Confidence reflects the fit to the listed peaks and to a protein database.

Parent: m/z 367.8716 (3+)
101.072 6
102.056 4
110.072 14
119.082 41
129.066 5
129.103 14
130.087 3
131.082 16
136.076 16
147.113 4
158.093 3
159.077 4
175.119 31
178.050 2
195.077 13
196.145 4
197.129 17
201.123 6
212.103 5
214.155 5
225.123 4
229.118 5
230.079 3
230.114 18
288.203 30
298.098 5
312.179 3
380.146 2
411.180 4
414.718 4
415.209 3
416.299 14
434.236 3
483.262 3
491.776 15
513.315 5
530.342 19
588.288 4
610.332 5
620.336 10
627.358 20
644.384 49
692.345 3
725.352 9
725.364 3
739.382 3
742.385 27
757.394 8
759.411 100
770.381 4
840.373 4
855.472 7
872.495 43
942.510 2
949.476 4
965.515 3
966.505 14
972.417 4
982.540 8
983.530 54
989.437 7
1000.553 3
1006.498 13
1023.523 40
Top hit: TQIDNNKLR
How sure: firm
Mods: none | Chemical formula: C45H80N16O16 | Bonds covered: 8 of 8 | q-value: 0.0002 | Source protein: Soluble N-ethylmaleimide sensitive factor (NSF) attachment protein, putative (TB927.1.3110, Q4GYR2) | Measured neutral mass: 1100.593 Da | Residues the ladder does not order: none
Peaks accounted for:
- 101.072: immonium Q
- 158.093: y1-NH3
- 175.119: y1
- 201.123: int(ID-CO)
- 212.103: b2-H2O
- 229.118: int(ID)
- 230.079: int(DN)
- 230.114: b2
- 288.203: y2
- 416.299: y3
- 491.776: y8-H2O²⁺
- 513.315: y4-NH3
- 530.342: y4
- 627.358: y5-NH3
- 644.384: y5
- 742.385: y6-NH3
- 759.411: y6
- 855.472: y7-NH3
- 872.495: y7
- 982.540: y8-H2O
- 983.530: y8-NH3
- 1000.553: y8

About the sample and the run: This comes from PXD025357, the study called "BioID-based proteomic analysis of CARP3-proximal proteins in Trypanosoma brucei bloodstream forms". The sample was sourced from Trypanosoma brucei. The sample: material: cells; time: bloodstream form. Proteins were digested with trypsin. Data were collected on Q Exactive. Multiply charged fragments may be listed at their singly charged m/z, since the data were charge-deconvoluted.